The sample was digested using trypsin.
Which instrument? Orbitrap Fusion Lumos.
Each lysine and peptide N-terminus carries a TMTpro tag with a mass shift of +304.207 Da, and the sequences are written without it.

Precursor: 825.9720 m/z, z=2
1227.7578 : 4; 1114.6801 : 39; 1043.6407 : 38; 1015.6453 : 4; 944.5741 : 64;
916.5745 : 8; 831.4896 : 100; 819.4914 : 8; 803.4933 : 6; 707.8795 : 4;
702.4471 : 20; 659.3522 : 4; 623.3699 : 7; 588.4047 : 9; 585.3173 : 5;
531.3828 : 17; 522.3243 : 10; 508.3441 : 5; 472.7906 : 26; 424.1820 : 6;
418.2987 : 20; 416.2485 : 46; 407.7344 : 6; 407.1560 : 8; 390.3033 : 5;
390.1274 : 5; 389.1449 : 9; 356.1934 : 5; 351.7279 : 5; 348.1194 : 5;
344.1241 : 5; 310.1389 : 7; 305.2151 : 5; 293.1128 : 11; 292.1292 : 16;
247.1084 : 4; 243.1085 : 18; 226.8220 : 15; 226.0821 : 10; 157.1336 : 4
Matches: {"LLGNELVAINQY": 0.99}
Modified residues: only the fixed ones
Monoisotopic mass: 1649.9313 Da
Bonds covered: 10 of 11
Peptide ends: one end was not made by the enzyme
Explained peaks: 310.1389 (y2 +QY); 424.1820 (y3 +N); 418.2987 (b1 +L); 531.3828 (b2 +L); 588.4047 (b3 +G); 702.4471 (b4 +N); 831.4896 (b5 +E); 944.5741 (b6 +L); 1043.6407 (b7 +V); 1114.6801 (b8 +A); 1227.7578 (b9 +I); 292.1292 (y2-18); 293.1128 (y2-17); 407.1560 (y3-17); 390.3033 (a1); 803.4933 (a5); 916.5745 (a6); 1015.6453 (a7); 243.1085 (internal NQ); 356.1934 (internal INQ); 305.2151 (whole tag)